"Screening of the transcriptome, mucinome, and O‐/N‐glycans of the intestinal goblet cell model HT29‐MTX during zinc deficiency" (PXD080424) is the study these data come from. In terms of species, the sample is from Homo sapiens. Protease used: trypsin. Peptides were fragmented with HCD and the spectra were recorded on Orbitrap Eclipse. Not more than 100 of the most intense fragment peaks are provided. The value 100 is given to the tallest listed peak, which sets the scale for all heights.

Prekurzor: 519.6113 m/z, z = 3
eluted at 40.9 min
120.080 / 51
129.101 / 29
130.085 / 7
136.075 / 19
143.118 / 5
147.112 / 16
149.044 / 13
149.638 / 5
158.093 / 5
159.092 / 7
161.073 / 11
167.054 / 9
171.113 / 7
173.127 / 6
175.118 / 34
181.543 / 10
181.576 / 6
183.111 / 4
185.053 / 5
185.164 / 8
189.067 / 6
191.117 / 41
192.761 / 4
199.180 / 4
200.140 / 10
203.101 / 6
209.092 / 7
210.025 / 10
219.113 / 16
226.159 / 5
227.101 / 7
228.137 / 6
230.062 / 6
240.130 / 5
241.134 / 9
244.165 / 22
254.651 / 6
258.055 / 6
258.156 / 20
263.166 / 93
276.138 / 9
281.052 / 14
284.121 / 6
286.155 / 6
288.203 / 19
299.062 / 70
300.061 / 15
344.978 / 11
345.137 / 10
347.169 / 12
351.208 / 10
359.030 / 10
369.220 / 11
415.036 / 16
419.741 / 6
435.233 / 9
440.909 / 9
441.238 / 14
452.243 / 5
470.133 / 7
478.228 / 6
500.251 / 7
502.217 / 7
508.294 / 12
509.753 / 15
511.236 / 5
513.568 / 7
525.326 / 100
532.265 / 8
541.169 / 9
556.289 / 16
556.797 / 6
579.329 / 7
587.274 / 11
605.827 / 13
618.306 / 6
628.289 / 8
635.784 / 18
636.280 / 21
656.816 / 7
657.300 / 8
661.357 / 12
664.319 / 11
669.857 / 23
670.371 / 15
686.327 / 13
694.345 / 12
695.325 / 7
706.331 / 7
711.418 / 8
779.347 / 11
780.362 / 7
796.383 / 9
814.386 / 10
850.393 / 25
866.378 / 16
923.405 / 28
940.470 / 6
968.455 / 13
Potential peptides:
1) AFQVIETQDPPRR, 99%
Elemental formula: C68H109N21O21
Calculated monoisotopic mass: 1555.8107 Da
Mass error: +0.9 ppm
Share of listed intensity explained: 33%
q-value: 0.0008
Protein: Indian hedgehog protein (IHH, Q14623)
Location: 256-268
Order not shown by the fragments: A1-F2, I5-E6, T7-D9, P10-R12
Peak assignments: 525.326 y4; 263.166 y4²⁺; 120.080 F immonium; 191.117 a2; 175.118 y1; 669.857 y11²⁺; 219.113 b2; 556.289 y9²⁺; 605.827 y10²⁺; 347.169 b3; 508.294 y4-NH3; 345.137 int(TQD); 435.233 y7²⁺; 254.651 y4-NH3²⁺; 158.093 y1-NH3